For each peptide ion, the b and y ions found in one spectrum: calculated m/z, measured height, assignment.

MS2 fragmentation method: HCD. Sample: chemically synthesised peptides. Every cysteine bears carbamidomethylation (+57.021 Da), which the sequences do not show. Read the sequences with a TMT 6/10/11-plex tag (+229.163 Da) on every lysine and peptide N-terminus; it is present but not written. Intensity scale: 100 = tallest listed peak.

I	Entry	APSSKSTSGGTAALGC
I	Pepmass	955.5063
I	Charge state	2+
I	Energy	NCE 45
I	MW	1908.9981
> 179.048	53 = y1
> 236.070	57 = y2
> 301.207	100 = b1
> 349.154	5 = y3
> 398.260	4 = b2
> 485.292	11 = b3
> 572.324	6 = b4
> 602.851	5 = b8²⁺
> 631.361	10 = b9²⁺
> 659.872	29 = b10²⁺
> 710.396	51 = b11²⁺
> 745.914	19 = b12²⁺
> 781.433	6 = b13²⁺
> 929.582	3 = b5

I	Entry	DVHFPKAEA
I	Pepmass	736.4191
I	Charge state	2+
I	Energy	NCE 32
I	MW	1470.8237
> 345.197	41 = b1
> 444.266	35 = b2
> 514.790	5 = y7²⁺
> 564.324	7 = y8²⁺
> 581.324	51 = b3
> 591.855	19 = b6²⁺
> 627.374	19 = b7²⁺
> 647.393	5 = y4
> 691.895	41 = b8²⁺
> 728.393	54 = b4
> 744.445	100 = y5
> 825.446	1 = b5
> 891.514	33 = y6
> 1028.573	18 = y7
> 1127.641	12 = y8

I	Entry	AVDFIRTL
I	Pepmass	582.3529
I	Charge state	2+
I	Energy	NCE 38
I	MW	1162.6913
> 132.102	4 = y1
> 233.150	15 = y2
> 301.207	26 = b1
> 389.251	7 = y3
> 400.276	12 = b2
> 466.282	30 = b6²⁺
> 502.335	3 = y4
> 515.303	100 = b3
> 516.806	7 = b7²⁺
> 649.403	53 = y5
> 662.371	60 = b4
> 764.430	7 = y6
> 775.455	19 = b5
> 863.499	11 = y7

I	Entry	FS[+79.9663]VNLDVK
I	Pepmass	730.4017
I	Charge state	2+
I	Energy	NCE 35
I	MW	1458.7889
> 376.276	51 = y1
> 377.239	34 = b1
> 475.344	100 = y2
> 544.237	8 = b2
> 590.371	21 = y3
> 703.455	13 = y4
> 757.348	5 = b4
> 817.498	25 = y5
> 870.432	7 = b5
> 916.567	23 = y6
> 1084.528	4 = b7

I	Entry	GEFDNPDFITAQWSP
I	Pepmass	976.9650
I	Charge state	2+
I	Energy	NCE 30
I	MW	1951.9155
> 116.071	17 = y1
> 203.103	16 = y2
> 416.234	8 = b2
> 678.330	35 = b4
> 792.373	100 = b5
> 1004.452	100 = b7
> 1151.521	88 = b8
> 1264.605	64 = b9
> 1365.652	24 = b10
> 1436.690	18 = b11
> 1564.748	27 = b12

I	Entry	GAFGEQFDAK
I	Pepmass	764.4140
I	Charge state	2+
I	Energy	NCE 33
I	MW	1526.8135
> 287.192	14 = b1
> 358.229	30 = b2
> 376.276	30 = y1
> 447.313	100 = y2
> 505.297	24 = b3
> 562.340	21 = y3
> 691.361	26 = b5
> 709.408	20 = y4
> 819.420	27 = b6
> 837.467	17 = y5
> 966.509	17 = y6
> 1023.531	27 = y7
> 1081.515	90 = b8
> 1152.552	5 = b9
> 1170.599	30 = y8
> 1241.636	5 = y9